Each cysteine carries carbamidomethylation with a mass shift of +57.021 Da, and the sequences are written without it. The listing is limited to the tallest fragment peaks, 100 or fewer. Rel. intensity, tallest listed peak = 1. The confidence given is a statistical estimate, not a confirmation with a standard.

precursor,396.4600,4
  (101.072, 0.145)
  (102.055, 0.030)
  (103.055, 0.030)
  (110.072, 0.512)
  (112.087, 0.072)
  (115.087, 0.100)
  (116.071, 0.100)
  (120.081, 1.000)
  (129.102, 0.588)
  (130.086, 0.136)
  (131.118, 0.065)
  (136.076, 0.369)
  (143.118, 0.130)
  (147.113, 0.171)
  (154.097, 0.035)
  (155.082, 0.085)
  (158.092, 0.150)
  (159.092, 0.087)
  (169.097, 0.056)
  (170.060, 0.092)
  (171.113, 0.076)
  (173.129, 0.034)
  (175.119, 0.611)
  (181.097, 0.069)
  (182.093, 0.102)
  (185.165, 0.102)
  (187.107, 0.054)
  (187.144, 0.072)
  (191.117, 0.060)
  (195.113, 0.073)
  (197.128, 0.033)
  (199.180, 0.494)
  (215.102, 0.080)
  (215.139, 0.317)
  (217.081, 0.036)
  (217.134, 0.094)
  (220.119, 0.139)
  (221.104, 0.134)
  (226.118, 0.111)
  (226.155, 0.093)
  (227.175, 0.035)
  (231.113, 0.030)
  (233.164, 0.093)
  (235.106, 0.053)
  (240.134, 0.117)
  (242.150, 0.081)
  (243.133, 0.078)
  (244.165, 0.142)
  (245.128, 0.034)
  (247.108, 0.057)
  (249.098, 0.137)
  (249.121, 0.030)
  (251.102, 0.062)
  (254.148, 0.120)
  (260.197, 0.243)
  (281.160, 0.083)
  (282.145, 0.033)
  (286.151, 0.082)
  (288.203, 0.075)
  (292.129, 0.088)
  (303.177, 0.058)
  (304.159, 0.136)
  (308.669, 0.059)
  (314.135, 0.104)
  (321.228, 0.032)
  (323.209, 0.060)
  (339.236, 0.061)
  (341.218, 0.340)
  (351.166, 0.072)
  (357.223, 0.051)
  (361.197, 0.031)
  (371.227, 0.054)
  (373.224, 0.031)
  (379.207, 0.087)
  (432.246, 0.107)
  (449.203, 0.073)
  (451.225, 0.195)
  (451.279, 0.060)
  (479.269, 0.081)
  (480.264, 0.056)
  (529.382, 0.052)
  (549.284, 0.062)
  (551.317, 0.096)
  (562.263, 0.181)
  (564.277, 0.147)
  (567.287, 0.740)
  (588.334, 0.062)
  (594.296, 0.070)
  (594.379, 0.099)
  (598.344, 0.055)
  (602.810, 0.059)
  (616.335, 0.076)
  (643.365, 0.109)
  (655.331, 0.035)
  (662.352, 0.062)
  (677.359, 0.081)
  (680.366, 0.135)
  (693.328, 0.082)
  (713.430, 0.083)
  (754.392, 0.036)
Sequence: IQHPRPQFQFER (prob. 90%)
PTMs: none | Theoretical neutral mass: 1581.8164 Da | Protein: Plasma membrane channel protein (NCU08273, Q7S8J4) | Protein positions: 261-272
Peak annotations: {"101.072": "imm(Q)", "102.055": "imm(E)", "110.072": "imm(H)", "112.087": "imm(R-NH3)", "120.081": "imm(F)", "158.092": "y1-NH3", "175.119": "y1", "226.118": "y3^2", "242.150": "b2", "286.151": "y2-H2O", "304.159": "y2", "361.197": "b3-H2O", "379.207": "b3", "451.225": "y3", "479.269": "internal PRPQ", "562.263": "y4-NH3", "594.296": "y9-NH3^2", "602.810": "y9^2", "754.392": "internal PRPQFQ"}

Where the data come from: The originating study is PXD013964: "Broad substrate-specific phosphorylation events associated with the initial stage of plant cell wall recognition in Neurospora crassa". Sample origin: Neurospora crassa. Digested with trypsin. Run on Q Exactive.